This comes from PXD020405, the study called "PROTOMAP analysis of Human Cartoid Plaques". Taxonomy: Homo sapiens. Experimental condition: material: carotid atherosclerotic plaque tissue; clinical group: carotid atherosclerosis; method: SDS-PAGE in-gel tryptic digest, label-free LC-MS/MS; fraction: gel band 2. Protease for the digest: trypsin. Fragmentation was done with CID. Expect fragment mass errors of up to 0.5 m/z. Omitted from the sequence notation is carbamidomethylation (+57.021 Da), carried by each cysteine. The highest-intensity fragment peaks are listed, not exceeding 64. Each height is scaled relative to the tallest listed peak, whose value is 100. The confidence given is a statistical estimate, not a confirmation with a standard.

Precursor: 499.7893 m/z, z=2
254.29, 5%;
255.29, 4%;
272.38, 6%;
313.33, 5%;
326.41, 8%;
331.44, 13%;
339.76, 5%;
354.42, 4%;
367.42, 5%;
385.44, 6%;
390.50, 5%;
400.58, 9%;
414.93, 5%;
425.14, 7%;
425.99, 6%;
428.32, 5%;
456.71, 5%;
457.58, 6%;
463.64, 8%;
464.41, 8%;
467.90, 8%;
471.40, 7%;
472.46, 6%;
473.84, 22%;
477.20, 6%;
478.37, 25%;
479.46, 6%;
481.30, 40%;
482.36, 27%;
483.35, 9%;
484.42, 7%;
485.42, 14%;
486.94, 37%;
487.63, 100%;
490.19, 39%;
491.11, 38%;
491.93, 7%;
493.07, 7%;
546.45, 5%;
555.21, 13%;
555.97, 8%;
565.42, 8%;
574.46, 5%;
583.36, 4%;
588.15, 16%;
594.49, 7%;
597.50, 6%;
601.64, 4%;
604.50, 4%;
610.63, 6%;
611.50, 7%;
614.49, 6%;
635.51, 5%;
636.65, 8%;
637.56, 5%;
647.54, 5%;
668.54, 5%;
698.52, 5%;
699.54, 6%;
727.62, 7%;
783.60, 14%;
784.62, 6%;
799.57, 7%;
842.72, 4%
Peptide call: not identified
Neutral mass: 997.564 Da